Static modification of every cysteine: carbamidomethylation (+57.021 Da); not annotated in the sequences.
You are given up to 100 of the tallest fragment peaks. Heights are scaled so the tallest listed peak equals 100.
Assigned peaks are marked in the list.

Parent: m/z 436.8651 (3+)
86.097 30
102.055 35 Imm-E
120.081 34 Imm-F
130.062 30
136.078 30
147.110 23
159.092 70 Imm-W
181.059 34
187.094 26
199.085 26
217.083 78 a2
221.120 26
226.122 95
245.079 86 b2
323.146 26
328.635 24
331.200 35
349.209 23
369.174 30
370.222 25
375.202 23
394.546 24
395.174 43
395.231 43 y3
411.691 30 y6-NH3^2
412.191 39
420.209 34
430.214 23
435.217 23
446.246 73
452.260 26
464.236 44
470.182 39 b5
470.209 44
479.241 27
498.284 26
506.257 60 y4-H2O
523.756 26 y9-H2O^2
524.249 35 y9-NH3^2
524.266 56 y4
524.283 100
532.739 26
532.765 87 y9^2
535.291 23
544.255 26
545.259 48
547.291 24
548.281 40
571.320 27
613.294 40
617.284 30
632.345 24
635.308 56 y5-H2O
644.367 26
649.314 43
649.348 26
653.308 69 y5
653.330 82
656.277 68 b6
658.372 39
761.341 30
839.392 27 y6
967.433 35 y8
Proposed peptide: DEPGAWEETFK [98%]
Share of listed intensity explained: 37%
Backbone bonds with an ion: 6 of 10
Source protein: Neutral alpha-glucosidase AB (GANAB, Q14697)
Location: 221-231
Species: Homo sapiens
Measured neutral mass: 1307.573 Da

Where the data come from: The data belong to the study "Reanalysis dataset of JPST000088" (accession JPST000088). Species of origin: Homo sapiens. The digesting enzyme was trypsin. The experiment used TripleTOF 5600 as its mass spectrometer.